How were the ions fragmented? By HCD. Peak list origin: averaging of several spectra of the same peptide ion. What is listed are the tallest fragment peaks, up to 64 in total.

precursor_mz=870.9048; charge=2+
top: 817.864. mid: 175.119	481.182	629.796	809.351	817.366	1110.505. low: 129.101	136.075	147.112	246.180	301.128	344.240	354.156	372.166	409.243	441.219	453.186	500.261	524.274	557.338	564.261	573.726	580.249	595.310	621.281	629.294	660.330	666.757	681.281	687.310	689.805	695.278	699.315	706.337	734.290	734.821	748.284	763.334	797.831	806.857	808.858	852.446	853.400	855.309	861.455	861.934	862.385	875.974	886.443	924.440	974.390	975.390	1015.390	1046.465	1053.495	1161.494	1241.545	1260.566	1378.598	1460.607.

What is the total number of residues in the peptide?
14 residues in total.

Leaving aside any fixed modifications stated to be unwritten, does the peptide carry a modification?
No, nothing to report.

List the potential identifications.
  KSFHMGEAFHQHER	0.99

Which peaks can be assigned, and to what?
175.119 → y1
441.219 → y3
706.337 → y5
853.400 → y6
924.440 → y7
1053.495 → y8
1110.505 → y9
1241.545 → y10
621.281 → y10++
1378.598 → y11
689.805 → y11++
763.334 → y12++
806.857 → y13++
500.261 → b4
817.366 → b7
862.385 → parent-NH3++
354.156 → int. SFH-H2O
372.166 → int. SFH